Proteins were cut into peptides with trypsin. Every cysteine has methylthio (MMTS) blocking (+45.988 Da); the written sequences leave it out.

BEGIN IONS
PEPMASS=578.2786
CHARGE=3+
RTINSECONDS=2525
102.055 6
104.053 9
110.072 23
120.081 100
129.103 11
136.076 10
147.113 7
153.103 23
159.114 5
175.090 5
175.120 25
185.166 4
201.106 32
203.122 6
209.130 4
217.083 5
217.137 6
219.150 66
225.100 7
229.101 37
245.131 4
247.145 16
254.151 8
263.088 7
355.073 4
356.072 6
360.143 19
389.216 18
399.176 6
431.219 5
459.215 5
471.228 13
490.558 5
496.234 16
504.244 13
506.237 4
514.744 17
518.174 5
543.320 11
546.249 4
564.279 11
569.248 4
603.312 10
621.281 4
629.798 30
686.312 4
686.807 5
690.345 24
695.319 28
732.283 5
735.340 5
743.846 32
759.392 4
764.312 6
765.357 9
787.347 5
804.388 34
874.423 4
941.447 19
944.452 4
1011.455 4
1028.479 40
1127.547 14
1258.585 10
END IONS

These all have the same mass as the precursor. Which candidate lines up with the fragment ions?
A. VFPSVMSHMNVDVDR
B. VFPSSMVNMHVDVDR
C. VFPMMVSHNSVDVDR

Answer: C (VFPMMVSHNSVDVDR). Match counts for b and y ions: 7 for A, 7 for B and 17 for C.

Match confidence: 99%
Peak identities:
104.053,M immonium
110.072,H immonium
120.081,F immonium
175.120,y1
201.106,PM-28 internal
217.137,FP-28 internal
219.150,a2
225.100,SH internal
229.101,PM internal
245.131,FP internal
247.145,b2
263.088,MM internal
360.143,PMM internal
389.216,y3
471.228,y8^2+
496.234,y13^3+
504.244,y4
514.744,y9^2+
564.279,y10^2+
603.312,y5
621.281,y11-17^2+
629.798,y11^2+
686.312,y12-18^2+
686.807,y12-17^2+
690.345,y6
695.319,y12^2+
743.846,y13^2+
804.388,y7
941.447,y8
1011.455,y9-17
1028.479,y9
1127.547,y10
1258.585,y11